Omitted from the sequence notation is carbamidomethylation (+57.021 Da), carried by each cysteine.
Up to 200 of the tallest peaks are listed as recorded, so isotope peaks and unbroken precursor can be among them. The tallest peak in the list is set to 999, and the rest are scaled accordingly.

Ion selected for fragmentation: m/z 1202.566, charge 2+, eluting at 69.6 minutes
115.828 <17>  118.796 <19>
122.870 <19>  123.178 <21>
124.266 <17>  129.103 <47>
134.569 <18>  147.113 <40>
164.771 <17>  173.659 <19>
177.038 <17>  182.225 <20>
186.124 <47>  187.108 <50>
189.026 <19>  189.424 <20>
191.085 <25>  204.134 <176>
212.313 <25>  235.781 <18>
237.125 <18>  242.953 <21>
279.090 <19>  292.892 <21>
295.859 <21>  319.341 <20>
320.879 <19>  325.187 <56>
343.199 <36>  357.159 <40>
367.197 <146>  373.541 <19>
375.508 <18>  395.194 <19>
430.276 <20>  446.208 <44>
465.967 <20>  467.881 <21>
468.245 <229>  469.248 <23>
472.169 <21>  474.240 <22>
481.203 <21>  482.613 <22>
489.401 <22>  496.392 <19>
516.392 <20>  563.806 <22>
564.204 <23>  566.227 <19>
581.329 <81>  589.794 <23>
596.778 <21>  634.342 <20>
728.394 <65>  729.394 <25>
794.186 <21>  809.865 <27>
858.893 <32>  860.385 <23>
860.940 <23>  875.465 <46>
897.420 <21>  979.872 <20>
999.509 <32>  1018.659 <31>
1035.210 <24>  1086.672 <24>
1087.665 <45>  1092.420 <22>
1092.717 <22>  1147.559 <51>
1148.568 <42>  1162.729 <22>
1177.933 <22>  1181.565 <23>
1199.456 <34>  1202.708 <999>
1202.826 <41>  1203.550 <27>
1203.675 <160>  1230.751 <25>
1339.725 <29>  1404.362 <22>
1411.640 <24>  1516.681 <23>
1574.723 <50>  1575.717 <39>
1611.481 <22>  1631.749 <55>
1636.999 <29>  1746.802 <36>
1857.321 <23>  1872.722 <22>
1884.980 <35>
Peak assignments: [(147.113, "y1"), (204.134, "y2"), (367.197, "y3"), (468.245, "y4"), (581.329, "y5"), (728.394, "y6"), (875.465, "y7"), (1147.559, "y10"), (1574.723, "y14"), (1631.749, "y15"), (343.199, "b4"), (474.240, "b5"), (186.124, "y2-H2O"), (187.108, "y2-NH3"), (325.187, "b4-H2O"), (129.103, "a2"), (469.248, "y4 isotope"), (729.394, "y6 isotope"), (1148.568, "y10 isotope"), (1575.717, "y14 isotope")]
ID: GVVSMANNGPNTN(deam)GSQFFITYGK
Confidence in the match: very likely, 85%
Not ruled out: GVVSMANNGPN(deam)TNGSQFFITYGK - long shot, 15%
The doubt is over which residue is modified.
Mods: deamidation on N13 | Calculated mass: 2403.1165 Da | Protein match: Peptidyl-prolyl cis-trans isomerase-like 3 (PPIL3, Q9H2H8) | Protein positions: 85-107 | Order not shown by the fragments: G1-S4, A6-N8, P10-N13, G14-Q16

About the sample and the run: The sample comes from Homo sapiens. Experimental condition: clinical group: histologically normal; time: adult; material: retina; extract: basic reversed-phase peptide fractionation; method: basic reversed-phase fractionation, LTQ Orbitrap Elite; fraction: 20. Protease for the digest: trypsin. MS2 fragmentation method: HCD.